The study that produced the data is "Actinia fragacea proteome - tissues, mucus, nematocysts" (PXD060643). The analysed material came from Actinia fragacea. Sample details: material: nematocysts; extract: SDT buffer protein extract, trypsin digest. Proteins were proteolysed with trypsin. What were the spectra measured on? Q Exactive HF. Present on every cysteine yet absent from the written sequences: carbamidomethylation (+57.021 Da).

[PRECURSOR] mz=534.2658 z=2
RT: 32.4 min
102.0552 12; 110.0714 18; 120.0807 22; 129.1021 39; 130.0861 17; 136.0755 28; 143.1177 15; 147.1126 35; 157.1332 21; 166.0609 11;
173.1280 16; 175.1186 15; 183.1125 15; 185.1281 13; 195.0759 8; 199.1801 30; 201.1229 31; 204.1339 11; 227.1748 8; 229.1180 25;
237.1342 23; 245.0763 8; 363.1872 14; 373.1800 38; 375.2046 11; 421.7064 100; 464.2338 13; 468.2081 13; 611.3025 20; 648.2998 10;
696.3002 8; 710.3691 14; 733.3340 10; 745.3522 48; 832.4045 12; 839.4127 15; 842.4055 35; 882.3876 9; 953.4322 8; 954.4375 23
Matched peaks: imm. E at 102.0552; imm. F at 120.0807; y1-H2O at 129.1021; y1-NH3 at 130.0861; y1 at 147.1126; a2 at 201.1229; b2 at 229.1180; y3 at 363.1872; y4 at 464.2338; y5 at 611.3025; y6 at 710.3691; y7 at 839.4127; y8 at 954.4375
Suggested sequence: LDEVFTSEK - 99%
Theoretical neutral mass: 1066.5183 Da | Share of listed intensity explained: 34% | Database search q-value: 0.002 | Measured neutral mass: 1066.517 Da | Cleavage: one end was not made by the enzyme | Stretches of unproven order: S7-E8